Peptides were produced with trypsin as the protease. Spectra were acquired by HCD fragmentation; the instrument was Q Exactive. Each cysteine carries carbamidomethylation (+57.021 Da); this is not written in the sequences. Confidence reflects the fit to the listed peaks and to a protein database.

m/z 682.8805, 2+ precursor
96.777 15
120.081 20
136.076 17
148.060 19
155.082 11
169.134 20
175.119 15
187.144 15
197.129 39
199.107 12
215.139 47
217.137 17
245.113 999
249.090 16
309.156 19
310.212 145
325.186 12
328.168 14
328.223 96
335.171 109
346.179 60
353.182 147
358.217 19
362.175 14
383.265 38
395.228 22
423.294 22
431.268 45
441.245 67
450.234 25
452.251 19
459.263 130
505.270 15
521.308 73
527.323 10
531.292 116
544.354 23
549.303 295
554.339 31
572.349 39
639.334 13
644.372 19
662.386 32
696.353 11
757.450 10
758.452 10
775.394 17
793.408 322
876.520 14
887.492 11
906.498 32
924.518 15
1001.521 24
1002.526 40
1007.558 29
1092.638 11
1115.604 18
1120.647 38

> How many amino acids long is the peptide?
Number of residues: 13.

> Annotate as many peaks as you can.
148.060 y1; 245.113 y2; 639.334 y6; 696.353 y7; 793.408 y8; 906.498 y9; 215.139 b2; 328.223 b3; 459.263 b4; 572.349 b5; 924.518 b9; 1120.647 b11; 775.394 y8-H2O; 197.129 b2-H2O; 310.212 b3-H2O; 554.339 b5-H2O; 187.144 a2; 431.268 a4; 544.354 a5; 155.082 internal PG; 199.107 internal PT; 328.168 internal TLM-H2O; 346.179 internal TLM; 353.182 internal PGPT; 358.217 internal LMI; 395.228 internal PTPV; 450.234 internal PGPTP; 549.303 internal PGPTPV

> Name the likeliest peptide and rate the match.
* LTLMIPGPTPVPE	99%

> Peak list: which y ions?
y1, y2, y6, y7, y8 and y9.

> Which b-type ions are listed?
b2, b3, b4, b5, b9 and b11.

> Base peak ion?
m/z 245.113, ion y2, the last 2 residues (PE), charge 1+.